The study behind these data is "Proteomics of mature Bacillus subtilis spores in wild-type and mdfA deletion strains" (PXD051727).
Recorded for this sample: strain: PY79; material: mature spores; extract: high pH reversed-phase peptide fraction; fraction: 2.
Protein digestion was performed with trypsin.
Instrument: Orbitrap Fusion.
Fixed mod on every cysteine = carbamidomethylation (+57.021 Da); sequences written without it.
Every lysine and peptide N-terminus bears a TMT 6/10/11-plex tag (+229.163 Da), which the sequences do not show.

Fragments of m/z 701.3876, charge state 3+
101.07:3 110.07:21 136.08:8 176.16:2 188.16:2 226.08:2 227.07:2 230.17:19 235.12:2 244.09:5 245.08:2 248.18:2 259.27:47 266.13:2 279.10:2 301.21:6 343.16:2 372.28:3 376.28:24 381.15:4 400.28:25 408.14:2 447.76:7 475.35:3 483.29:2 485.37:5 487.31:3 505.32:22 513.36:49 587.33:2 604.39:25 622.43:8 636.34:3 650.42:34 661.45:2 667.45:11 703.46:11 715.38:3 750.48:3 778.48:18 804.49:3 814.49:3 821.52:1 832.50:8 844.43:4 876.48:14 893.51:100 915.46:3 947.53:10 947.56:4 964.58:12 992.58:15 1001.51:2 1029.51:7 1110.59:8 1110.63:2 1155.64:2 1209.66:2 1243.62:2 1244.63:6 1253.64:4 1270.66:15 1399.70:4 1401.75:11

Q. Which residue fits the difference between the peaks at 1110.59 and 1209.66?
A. A gap of 99.07 fits valine (V), residue mass 99.07.

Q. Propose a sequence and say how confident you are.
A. AVIHQDVYDEVVEK 0.99

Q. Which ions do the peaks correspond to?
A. 101.07 [immonium Q], 110.07 [immonium H], 136.08 [immonium Y], 227.07 [internal DE-H2O], 230.17 [tag ion], 244.09 [internal QD], 245.08 [internal DE], 266.13 [internal HQ], 279.10 [internal YD], 301.21 [b1], 343.16 [internal QDV], 372.28 [a2], 376.28 [y1], 381.15 [internal HQD], 400.28 [b2], 408.14 [internal YDE], 485.37 [a3], 487.31 [y2-H2O], 505.32 [y2], 513.36 [b3], 604.39 [y3], 622.43 [a4], 650.42 [b4], 703.46 [y4], 750.48 [a5], 778.48 [b5], 814.49 [y5-H2O], 832.50 [y5], 876.48 [b6-NH3], 893.51 [b6], 947.53 [y6], 964.58 [a7], 992.58 [b7], 1110.59 [y7], 1155.64 [b8], 1209.66 [y8], 1253.64 [b9-NH3], 1270.66 [b9], 1399.70 [b10]

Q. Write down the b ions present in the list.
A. b1, b2, b3, b4, b5, b6, b7, b8, b9 and b10.

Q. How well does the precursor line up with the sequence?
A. By calculation the m/z is 701.3893, which means an error of -2.4 ppm.

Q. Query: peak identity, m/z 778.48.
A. m/z 778.48 is identified as b5, representing the first 5 residues (AVIHQ), charge 1+.